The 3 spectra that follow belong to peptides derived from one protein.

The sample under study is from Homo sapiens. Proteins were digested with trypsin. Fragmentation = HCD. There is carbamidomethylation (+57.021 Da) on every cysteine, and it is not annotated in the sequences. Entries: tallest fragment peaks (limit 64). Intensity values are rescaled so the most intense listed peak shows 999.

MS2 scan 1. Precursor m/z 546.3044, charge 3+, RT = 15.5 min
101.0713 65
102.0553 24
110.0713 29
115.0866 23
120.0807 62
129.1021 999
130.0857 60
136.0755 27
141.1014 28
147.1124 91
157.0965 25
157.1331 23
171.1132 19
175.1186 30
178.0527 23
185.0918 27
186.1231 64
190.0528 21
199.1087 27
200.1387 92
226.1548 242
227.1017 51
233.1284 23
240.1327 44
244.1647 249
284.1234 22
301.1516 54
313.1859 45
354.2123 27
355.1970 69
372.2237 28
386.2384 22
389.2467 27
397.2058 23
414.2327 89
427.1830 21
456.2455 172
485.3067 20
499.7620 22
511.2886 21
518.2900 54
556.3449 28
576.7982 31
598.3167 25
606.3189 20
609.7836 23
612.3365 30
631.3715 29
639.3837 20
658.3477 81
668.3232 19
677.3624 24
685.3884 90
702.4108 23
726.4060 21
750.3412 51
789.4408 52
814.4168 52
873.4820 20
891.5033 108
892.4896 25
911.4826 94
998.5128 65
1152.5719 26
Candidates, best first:
  KGDIPKSPEEAIQPK (confidence 90%)
Explained peaks: 129.1021 (y1-18), 244.1647 (y2), 226.1548 (y2-18), 456.2455 (y8(2+)), 911.4826 (y8), 147.1124 (y1), 685.3884 (y6), 414.2327 (b4), 355.1970 (y3-17), 101.0713 (immonium Q), 998.5128 (y9), 186.1231 (b2), 130.0857 (y1-17), 301.1516 (b3), 313.1859 (internal-PKS), 576.7982 (b11(2+)), 612.3365 (y11(2+)), 372.2237 (y3), 556.3449 (y5), 199.1087 (b4-17(2+)), 354.2123 (y3-18), 1152.5719 (b11), 102.0553 (immonium E), 397.2058 (b4-17), 386.2384 (a4), 499.7620 (y9(2+)), 284.1234 (b3-17), 511.2886 (b5), 427.1830 (internal-PEEA), 726.4060 (b7), 639.3837 (b6), 485.3067 (y4), 668.3232 (internal-PKSPEE)
Likely co-fragmented peptide: GKFNTSDVSAIEKNK [z=3] - 518.2900 (y4), 702.4108 (y6), 750.3412 (b7), 789.4408 (y7)

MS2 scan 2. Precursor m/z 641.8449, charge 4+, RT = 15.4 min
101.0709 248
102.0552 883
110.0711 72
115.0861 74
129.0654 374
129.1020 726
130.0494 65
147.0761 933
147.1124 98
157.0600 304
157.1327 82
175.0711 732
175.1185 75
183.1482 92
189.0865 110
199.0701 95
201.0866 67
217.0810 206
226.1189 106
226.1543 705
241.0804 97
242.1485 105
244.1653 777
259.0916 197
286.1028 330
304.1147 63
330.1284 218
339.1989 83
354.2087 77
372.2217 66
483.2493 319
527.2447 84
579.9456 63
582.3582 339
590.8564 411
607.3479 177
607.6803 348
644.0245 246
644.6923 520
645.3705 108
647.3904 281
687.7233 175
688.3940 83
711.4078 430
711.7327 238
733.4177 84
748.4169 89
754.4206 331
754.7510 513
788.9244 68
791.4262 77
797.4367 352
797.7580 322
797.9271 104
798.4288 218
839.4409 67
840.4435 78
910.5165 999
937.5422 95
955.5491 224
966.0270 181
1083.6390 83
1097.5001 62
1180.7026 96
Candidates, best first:
  SSEEAIQPKEGDIPKSSAKPIQPK (confidence 99%)
Explained peaks: 910.5165 (y17(2+)), 147.0761 (a2), 102.0552 (immonium E), 244.1653 (y2), 175.0711 (b2), 129.1020 (y1-18), 226.1543 (y2-18), 754.7510 (y21(3+) 13C), 711.4078 (y20(3+)), 590.8564 (y11(2+)), 797.4367 (y22(3+)), 607.6803 (y17(3+) 13C), 582.3582 (y5), 754.4206 (y21(3+)), 286.1028 (b3-18), 157.0600 (b2-18), 647.3904 (y12(2+)), 101.0709 (immonium Q), 955.5491 (y9), 330.1284 (internal-EEA), 217.0810 (internal-SE), 259.0916 (internal-EE), 966.0270 (y18-17(2+)), 607.3479 (y17(3+)), 687.7233 (y19(3+)), 189.0865 (internal-SE-28), 226.1189 (internal-QP), 242.1485 (internal-IQ), 147.1124 (y1), 241.0804 (internal-EE-18), 1180.7026 (y11), 199.0701 (internal-SE-18), 937.5422 (y9-18), 527.2447 (internal-PKEGD), 733.4177 (y14(2+)), 1083.6390 (y10), 788.9244 (y15-18(2+)), 201.0866 (internal-EA), 372.2217 (y3), 304.1147 (b3)

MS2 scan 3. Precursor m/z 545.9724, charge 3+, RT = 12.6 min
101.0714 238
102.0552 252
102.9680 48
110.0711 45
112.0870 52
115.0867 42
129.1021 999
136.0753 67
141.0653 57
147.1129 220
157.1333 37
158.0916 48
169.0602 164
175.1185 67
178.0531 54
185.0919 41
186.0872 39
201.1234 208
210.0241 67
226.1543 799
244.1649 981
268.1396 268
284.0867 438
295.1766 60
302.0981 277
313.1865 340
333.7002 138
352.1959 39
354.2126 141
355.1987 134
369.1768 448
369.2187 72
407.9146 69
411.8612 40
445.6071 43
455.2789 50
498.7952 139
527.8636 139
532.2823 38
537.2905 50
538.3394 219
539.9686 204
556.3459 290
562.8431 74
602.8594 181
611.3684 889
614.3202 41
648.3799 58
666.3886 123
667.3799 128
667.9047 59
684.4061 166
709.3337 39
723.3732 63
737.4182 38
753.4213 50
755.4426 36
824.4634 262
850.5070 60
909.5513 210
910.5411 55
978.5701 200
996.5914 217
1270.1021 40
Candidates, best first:
  EGDIPKSPKQAIQPK (confidence 99%)
Explained peaks: 129.1021 (y1-18), 244.1649 (y2), 611.3684 (y11(2+)), 226.1543 (y2-18), 284.0867 (b3-18), 313.1865 (internal-PKS), 556.3459 (y5), 302.0981 (b3), 102.0552 (a1), 101.0714 (immonium Q), 147.1129 (y1), 996.5914 (y9), 909.5513 (y8), 539.9686 (parent-18(3+)), 978.5701 (y9-18), 602.8594 (y11-17(2+)), 684.4061 (y6), 169.0602 (b2-18), 354.2126 (y3-18), 498.7952 (y9(2+)), 355.1987 (y3-17), 667.3799 (y6-17), 666.3886 (internal-PKSPKQ), 562.8431 (y10(2+)), 295.1766 (internal-PKS-18), 667.9047 (y12(2+)), 455.2789 (y8(2+)), 445.6071 (y12(3+)), 185.0919 (internal-SP)

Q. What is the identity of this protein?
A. Thioredoxin domain-containing protein 2 (TXNDC2, Q86VQ3).

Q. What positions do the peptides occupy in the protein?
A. SSEEAIQPKEGDIPKSSAKPIQPK (197-220), KGDIPKSPEEAIQPK (356-370), EGDIPKSPKQAIQPK (371-385).

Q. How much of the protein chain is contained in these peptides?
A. They account for 54 of the protein's 553 residues (10%).